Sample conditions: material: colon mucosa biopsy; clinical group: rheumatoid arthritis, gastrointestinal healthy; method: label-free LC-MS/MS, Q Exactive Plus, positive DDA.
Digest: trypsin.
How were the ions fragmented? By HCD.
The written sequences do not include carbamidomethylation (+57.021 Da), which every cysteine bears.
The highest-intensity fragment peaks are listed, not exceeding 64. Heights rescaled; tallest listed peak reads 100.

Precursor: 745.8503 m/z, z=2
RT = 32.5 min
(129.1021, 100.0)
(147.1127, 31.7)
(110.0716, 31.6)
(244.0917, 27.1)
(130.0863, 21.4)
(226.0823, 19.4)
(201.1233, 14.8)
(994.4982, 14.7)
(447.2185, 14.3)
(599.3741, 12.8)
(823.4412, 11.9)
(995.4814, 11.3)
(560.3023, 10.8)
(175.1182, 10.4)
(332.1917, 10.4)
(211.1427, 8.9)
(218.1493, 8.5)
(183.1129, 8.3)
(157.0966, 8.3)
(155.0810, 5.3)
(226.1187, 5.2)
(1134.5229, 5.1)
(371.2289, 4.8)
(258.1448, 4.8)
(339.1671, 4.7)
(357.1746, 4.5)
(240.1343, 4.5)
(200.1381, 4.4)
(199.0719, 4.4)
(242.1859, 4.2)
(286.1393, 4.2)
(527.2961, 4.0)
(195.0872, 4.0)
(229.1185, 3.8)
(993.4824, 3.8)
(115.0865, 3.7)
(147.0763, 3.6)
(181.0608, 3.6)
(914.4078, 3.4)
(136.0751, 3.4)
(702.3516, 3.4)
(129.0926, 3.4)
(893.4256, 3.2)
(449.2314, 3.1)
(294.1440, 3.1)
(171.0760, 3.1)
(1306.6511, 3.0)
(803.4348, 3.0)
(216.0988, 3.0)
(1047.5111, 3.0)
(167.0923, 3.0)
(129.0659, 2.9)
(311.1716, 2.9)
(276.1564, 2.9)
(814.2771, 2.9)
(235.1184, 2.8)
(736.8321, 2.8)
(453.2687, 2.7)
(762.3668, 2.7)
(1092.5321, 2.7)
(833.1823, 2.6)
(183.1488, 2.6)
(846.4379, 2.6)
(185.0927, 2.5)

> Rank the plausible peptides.
ENLSDEDKLN[+0.9840]NAK [probable] / ENLSDEDKLNN[+0.9840]AK [unlikely]

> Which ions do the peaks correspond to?
129.1021 (y1-H2O); 130.0863 (y1-NH3); 147.1127 (y1); 200.1381 (y2-H2O); 201.1233 (y2-NH3); 216.0988 (a2); 218.1493 (y2); 226.0823 (b2-H2O); 244.0917 (b2); 332.1917 (y3); 339.1671 (b3-H2O); 357.1746 (b3); 447.2185 (y4); 560.3023 (y5); 1134.5229 (y10)

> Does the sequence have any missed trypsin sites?
The number of missed sites is 1: after K8.

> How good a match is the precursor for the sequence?
m/z calculated: 745.8521. Resulting error: -2.4 ppm.